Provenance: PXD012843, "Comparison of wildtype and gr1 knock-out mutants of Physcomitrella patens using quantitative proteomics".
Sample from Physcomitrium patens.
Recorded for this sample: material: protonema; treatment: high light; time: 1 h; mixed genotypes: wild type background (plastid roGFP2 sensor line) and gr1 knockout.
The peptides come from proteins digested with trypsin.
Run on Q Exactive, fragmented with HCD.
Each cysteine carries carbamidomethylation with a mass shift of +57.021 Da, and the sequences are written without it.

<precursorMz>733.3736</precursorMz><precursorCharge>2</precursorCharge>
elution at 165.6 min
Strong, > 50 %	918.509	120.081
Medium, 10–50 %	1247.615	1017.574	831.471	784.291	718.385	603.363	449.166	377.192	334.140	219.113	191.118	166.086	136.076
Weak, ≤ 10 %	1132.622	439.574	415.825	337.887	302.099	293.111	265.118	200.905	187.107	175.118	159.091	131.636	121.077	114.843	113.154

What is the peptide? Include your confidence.
FADDVSLDIIAMR [99%]

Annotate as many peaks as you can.
imm. F at 120.08, y8+ at 918.51, a2+ at 191.12, b2+ at 219.11, y11+ at 1247.62, b4+ at 449.17, y5+ at 603.36, y7+ at 831.47, y6+ at 718.39, b3+ at 334.14, y9+ at 1017.57, y3+ at 377.19, y1+ at 175.12, y10+ at 1132.62, int ADD at 302.10, int VS at 187.11

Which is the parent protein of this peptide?
AAA+ ATPase domain-containing protein (LOC112289611, A0A2K1JRS8), residues 424 to 436.

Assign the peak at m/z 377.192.
The m/z 377.192 peak is y3+, meaning the last 3 residues (AMR), charge 1+.